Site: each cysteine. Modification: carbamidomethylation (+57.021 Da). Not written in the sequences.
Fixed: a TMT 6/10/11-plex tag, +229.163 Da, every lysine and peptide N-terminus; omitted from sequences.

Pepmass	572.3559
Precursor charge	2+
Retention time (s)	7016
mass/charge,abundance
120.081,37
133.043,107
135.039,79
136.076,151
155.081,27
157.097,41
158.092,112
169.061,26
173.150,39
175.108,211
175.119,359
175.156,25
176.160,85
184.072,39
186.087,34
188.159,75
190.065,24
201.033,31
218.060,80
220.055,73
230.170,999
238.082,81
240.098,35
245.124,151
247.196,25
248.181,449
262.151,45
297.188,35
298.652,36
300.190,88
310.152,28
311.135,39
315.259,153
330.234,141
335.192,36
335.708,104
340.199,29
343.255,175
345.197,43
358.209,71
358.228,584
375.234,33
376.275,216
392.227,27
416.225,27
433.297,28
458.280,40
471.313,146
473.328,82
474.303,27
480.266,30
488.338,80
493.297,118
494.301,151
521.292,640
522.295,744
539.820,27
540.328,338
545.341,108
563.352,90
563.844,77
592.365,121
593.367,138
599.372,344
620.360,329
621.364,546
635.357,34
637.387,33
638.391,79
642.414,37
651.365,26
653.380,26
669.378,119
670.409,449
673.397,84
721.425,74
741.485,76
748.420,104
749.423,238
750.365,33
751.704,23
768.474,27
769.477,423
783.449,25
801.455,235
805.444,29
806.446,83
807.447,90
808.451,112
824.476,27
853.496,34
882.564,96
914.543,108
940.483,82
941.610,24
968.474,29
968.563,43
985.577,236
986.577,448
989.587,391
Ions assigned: 175.119 (y1 +R), 262.151 (y2 +S), 375.234 (y3 +L), 474.303 (y4 +V), 545.341 (y5 +A), 673.397 (y6 +Q), 801.455 (y7 +Q), 343.255 (b1 +L), 471.313 (b2 +Q), 599.372 (b3 +Q), 670.409 (b4 +A), 769.477 (b5 +V), 882.564 (b6 +L), 158.092 (y1-17), 245.124 (y2-17), 358.209 (y3-17), 783.449 (y7-18), 392.227 (y7-18^2), 653.380 (b4-17), 315.259 (a1), 642.414 (a4), 741.485 (a5), 563.352 (prec-18^2), 563.844 (prec-17^2), 300.190 (int(VLS)), 230.170 (intact tag)
Assignment: LQQAVLSR
Confidence: 0.99
Elemental formula: C47[13C]4H91N14[15N]O14; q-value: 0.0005; Organism: Homo sapiens; Order not shown by the fragments: none

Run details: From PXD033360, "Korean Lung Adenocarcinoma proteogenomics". Sample from Homo sapiens. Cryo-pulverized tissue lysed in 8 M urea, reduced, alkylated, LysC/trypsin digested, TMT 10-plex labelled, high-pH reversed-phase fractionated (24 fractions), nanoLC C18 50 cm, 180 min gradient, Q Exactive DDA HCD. Recorded for this sample: material: lung tissue; clinical group: never-smoker lung adenocarcinoma without EGFR or ALK alteration; extract: tryptic peptides, high-pH reversed-phase fraction, global proteome; fraction: 7. The protein sample was treated with trypsin for digestion. Fragment spectra were generated by HCD and measured on Q Exactive.